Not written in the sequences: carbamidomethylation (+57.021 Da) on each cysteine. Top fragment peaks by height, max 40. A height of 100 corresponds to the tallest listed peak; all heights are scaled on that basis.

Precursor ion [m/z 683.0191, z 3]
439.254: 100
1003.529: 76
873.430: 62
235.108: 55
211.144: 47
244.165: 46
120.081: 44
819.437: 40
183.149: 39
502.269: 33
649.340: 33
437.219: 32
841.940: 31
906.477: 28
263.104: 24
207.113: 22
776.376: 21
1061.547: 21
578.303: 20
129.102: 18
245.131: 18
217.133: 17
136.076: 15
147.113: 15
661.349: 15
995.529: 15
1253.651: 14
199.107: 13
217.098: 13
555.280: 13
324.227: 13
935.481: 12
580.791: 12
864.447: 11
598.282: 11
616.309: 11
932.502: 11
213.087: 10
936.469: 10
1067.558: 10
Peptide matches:
- VSFLDKEIEIPDASQVEK (good)
Modified residues: none
Precursor error: -8.1 ppm
Bonds covered: 6 of 17
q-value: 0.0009
Species: Bos taurus
Marked peaks:
147.113: y1
661.349: y6
776.376: y7
873.430: y8
437.219: y8 2+
932.502: b8
1061.547: b9
129.102: y1-H2O
598.282: int. PDASQV
120.081: immonium F
Probably mixed in: DFTPSGIAGAFQR [z=2] - b2 263.104, y5 578.303, y6 649.340, y9 906.477, y10 1003.529

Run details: Organism(s): Bos taurus. Conditions of this sample: strain: Holstein; material: rumen epithelium. Peptides were produced with trypsin as the protease. The spectra come from Q Exactive HF, and fragmentation was by HCD.